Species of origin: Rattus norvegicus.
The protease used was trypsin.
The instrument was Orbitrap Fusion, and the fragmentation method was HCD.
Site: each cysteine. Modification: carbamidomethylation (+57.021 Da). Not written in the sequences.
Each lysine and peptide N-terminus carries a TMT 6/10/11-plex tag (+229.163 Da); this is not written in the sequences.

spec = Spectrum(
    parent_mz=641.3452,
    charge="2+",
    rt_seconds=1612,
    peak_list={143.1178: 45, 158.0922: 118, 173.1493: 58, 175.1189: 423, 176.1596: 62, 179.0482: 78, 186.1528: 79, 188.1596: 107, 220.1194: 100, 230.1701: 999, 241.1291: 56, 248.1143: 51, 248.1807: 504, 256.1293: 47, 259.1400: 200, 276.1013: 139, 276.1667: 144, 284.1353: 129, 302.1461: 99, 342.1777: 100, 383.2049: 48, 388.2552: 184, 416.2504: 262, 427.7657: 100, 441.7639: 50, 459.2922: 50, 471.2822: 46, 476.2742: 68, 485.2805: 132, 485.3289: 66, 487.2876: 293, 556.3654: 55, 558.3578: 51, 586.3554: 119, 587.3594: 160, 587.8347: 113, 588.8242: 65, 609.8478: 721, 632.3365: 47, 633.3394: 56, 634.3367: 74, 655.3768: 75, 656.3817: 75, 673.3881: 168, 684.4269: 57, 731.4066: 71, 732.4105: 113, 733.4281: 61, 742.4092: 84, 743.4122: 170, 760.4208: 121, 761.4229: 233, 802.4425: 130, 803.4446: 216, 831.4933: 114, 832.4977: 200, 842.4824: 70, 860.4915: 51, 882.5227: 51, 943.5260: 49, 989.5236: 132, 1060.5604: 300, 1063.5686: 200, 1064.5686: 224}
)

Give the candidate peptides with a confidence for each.
WAVSSVM(ox)TR
Probability correct: 99%

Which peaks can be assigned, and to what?
175.1189: y1 +R
276.1667: y2 +T
416.2504: b1 +W
487.2876: b2 +A
586.3554: b3 +V
673.3881: b4 +S
760.4208: b5 +S
158.0922: y1-NH3
259.1400: y2-NH3
731.4066: y7-CH4SO
802.4425: y8-CH4SO
655.3768: b4-H2O
742.4092: b5-H2O
388.2552: a1
459.2922: a2
558.3578: a3
632.3365: precursor-H2O++
230.1701: whole tag

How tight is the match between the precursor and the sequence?
The m/z calculates to 641.3448, so the error is +0.7 ppm.

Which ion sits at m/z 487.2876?
At m/z 487.2876: b2, corresponding to the first 2 residues (WA), charge 1+.